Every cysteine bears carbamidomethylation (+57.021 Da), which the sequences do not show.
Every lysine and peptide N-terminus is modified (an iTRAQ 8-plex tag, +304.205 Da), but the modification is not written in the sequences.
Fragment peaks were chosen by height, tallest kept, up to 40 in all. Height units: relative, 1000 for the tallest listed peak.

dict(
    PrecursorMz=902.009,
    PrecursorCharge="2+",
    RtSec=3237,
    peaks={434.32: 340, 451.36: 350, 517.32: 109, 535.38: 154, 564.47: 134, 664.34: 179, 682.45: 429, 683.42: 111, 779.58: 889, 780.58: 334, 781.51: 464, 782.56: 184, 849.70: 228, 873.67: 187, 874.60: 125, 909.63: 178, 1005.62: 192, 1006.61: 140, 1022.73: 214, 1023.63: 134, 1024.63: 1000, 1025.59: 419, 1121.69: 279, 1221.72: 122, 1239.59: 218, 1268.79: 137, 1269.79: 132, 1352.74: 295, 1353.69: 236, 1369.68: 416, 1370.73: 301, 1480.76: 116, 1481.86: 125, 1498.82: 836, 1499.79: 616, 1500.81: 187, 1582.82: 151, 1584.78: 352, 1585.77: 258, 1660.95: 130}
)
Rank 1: ETFVQDSQLK (0.99)
Modifications: only the fixed ones; Chemical formula: C66[13C]14H131N19[15N]2O25; Intensity explained: 70%; Backbone bonds with an ion: 8 of 9; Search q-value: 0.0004; Source protein: G-2 and S-phase expressed 1 (Gtse1, A0A8I6GJ39); Protein positions: 150-159; Precursor neutral mass: 1802.003 Da
Fragment ions: 1024.63 [b6], 779.58 [y4], 781.51 [b4], 682.45 [b3], 1025.59 [b6 isotope], 1369.68 [y9], 451.36 [y1], 434.32 [b1], 780.58 [y4 isotope], 1370.73 [y9 isotope], 1352.74 [b9], 1121.69 [y7], 1353.69 [b9 isotope], 1239.59 [b8], 1022.73 [y6], 1005.62 [y6-NH3], 782.56 [b4 isotope], 664.34 [b3-H2O], 909.63 [b5], 535.38 [b2], 1268.79 [y8], 1023.63 [y6 isotope], 564.47 [y2], 1269.79 [y8 isotope], 1221.72 [b8-H2O], 683.42 [b3 isotope], 517.32 [b2-H2O]

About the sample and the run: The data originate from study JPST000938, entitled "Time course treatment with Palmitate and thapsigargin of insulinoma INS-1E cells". The sample under study is from Rattus rattus. The sample: material: INS-1E insulinoma cells; strain: INS-1E. The peptides come from proteins digested with trypsin. Spectra from LTQ Orbitrap Velos, fragmentation method CID. Expect fragment mass errors of up to 0.5 m/z.